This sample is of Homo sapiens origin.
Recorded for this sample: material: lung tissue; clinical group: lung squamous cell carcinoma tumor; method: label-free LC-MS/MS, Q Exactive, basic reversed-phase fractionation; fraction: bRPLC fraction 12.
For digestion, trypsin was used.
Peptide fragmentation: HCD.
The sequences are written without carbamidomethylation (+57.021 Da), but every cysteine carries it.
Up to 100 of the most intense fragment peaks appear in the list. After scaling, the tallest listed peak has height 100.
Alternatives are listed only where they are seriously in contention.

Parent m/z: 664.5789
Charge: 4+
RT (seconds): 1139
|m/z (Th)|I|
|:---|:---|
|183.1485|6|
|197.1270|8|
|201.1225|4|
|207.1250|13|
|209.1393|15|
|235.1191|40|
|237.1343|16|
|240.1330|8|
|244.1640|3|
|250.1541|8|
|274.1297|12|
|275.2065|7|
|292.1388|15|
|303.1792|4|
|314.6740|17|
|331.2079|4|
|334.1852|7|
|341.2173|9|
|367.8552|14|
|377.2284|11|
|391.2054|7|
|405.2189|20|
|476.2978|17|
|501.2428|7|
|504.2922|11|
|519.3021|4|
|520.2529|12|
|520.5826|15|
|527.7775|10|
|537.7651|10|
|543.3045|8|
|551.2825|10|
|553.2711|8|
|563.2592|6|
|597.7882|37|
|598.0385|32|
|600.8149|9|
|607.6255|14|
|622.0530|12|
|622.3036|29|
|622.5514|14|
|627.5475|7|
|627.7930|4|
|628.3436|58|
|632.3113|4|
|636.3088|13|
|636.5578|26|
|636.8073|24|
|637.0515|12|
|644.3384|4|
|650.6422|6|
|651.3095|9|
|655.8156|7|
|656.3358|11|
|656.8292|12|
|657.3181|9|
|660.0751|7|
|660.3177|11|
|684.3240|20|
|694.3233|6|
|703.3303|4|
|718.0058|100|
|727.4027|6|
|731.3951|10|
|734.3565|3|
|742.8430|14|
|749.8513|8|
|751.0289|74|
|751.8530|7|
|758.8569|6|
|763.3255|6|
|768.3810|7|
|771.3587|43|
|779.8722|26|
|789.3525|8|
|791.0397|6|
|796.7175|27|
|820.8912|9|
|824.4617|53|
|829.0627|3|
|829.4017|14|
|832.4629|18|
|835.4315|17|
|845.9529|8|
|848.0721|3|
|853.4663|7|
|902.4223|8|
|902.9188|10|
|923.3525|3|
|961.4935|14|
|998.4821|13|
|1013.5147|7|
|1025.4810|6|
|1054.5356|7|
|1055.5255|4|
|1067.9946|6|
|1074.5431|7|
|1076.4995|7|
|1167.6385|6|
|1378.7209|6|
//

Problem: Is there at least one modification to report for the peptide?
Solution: None.

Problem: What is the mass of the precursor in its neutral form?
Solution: 2654.286 Da [(m/z − 1.00728) × 4].

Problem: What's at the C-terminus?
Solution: Arginine, i.e. R.

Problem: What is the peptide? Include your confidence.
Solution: LGPHVTTEYVGPSSERRPEVCER, 0.99

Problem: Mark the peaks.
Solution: 718.0058: y18 3+, 751.0289: y19 3+, 597.7882: y20 4+, 598.0385: y20 4+ iso1, 622.3036: y21 4+ iso1, 796.7175: y20 3+, 779.8722: y13 2+, 636.5578: y22 4+ iso1, 636.8073: y22 4+ iso2, 405.2189: b4, 684.3240: y17 3+, 835.4315: b8, 476.2978: a5, 520.5826: y13 3+ iso1, 292.1388: int(GPH), 742.8430: y12-NH3 2+, 367.8552: y8 3+, 622.5514: y21 4+ iso2, 829.4017: y14 2+, 607.6255: y15 3+, 636.3088: y22 4+, 998.4821: b9, 520.2529: y13 3+, 622.0530: y21 4+, 504.2922: b5, 377.2284: a4, 660.3177: precursor-NH3 4+, 551.2825: y8 2+, 902.9188: y15-NH3 2+ iso1, 820.8912: y14-NH3 2+, 789.3525: y6, 902.4223: y15-NH3 2+, 553.2711: y14 3+, 250.1541: b3-H2O, 391.2054: int(GPHV), 1076.4995: y18 2+, 334.1852: int(PHV), 660.0751: precursor-H2O 4+, 501.2428: y12 3+, 694.3233: y11-NH3 2+, 1067.9946: y18-NH3 2+, 650.6422: y16 3+, 563.2592: y4, 848.0721: y22 3+, 829.0627: y21 3+